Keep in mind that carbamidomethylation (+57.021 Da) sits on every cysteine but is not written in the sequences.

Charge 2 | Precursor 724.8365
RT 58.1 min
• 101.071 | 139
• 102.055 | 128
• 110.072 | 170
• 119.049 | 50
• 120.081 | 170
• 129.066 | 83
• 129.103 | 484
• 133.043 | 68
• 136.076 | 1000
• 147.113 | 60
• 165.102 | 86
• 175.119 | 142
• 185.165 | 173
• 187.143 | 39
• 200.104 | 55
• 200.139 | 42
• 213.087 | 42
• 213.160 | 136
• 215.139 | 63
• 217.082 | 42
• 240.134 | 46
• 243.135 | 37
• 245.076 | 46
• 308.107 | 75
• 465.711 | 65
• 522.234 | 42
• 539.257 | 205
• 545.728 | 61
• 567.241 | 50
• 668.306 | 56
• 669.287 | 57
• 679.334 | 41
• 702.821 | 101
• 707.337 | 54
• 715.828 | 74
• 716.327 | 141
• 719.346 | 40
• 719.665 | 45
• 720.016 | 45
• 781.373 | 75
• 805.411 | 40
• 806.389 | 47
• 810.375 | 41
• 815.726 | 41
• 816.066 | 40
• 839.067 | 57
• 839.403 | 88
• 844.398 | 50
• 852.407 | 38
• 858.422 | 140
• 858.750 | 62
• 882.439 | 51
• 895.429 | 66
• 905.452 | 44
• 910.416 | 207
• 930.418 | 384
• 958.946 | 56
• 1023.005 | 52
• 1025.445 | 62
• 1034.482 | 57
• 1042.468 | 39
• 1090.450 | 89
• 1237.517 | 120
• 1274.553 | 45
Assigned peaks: immonium E (102.055) | immonium C(cam) (133.043) | y1 (175.119) | b5-NH3 (522.234) | b5 (539.257) | y4 (567.241) | b6 (668.306) | precursor-H2O++ (715.828) | precursor-NH3++ (716.327) | y6 (781.373) | b8 (882.439) | y7 (910.416) | y8 (1025.445) | b9 (1042.468) | b11 (1274.553)
Best candidate: RN[Ammonia-loss]GIDETICTMR
Chance of being right: 65%
Alternative assignments: something unlisted - 35%

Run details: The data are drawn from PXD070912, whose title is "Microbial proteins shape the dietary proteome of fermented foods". Conditions of this sample: material: tempeh; extract: SDS lysate, S-Trap tryptic peptides. Protease for the digest: trypsin. The measurements used Orbitrap Exploris 480 as the mass spectrometer and HCD for fragmentation.